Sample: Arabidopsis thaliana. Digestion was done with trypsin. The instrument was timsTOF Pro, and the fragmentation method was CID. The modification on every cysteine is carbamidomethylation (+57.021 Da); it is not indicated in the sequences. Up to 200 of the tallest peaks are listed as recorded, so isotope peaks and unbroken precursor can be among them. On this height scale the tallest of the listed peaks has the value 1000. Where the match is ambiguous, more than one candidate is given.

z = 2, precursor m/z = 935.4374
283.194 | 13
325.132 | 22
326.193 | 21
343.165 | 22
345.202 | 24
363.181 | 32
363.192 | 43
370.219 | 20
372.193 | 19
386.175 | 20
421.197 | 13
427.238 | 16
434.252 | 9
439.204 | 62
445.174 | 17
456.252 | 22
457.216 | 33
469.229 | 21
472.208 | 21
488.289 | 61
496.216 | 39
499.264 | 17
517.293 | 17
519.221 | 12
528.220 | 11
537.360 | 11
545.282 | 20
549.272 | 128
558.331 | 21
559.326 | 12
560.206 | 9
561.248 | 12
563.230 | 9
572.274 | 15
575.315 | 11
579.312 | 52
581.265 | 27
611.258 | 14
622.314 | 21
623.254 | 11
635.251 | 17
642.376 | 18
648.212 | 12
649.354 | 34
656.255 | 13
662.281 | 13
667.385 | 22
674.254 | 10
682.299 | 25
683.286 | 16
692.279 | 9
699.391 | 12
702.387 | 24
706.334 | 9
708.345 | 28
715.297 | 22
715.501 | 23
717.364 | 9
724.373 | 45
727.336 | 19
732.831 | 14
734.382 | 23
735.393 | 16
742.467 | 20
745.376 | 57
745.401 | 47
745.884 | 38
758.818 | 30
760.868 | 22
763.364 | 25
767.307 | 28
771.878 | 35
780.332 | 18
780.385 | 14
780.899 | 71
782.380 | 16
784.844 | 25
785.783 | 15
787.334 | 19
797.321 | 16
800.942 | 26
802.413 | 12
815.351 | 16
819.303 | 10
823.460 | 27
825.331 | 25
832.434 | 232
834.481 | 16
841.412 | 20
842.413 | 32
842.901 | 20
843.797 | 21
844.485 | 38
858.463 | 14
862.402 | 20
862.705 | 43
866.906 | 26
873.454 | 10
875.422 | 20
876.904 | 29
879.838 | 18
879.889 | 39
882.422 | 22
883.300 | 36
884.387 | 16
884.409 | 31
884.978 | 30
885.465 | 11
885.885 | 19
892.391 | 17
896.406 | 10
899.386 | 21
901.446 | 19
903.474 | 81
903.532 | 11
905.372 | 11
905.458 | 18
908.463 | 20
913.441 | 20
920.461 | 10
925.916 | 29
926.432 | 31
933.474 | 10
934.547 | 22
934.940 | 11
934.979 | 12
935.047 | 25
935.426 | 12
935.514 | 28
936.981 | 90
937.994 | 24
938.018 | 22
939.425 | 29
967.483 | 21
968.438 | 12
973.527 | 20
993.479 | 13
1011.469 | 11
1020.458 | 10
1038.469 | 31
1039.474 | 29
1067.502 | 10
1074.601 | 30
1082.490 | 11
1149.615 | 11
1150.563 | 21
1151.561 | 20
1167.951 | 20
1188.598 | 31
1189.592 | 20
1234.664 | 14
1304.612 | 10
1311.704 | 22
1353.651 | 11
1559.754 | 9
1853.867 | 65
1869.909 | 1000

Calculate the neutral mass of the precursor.
1868.860 Da, where the mass equals 2 times (m/z − 1.00728).

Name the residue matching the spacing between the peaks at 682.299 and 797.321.
Gap of 115.022 observed, consistent with residue mass 115.027 for aspartate (D).

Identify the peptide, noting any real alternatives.
YFQGGEDGLAPSVWESK
Estimated probability: 98%

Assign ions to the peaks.
363.192 is y3 | 421.197 is b3-H2O | 439.204 is b3 | 496.216 is b4 | 549.272 is y4 | 682.299 is b6 | 717.364 is y6-H2O | 771.878 is y15-NH3++ | 780.385 is y15++ | 797.321 is b7 | 832.434 is y7 | 885.465 is y8-H2O | 903.474 is y8 | 926.432 is parent-H2O++ | 1020.458 is b10-H2O | 1038.469 is b10 | 1039.474 is b10 isotope | 1188.598 is y11 | 1189.592 is y11 isotope | 1304.612 is b13-NH3 | 1559.754 is y15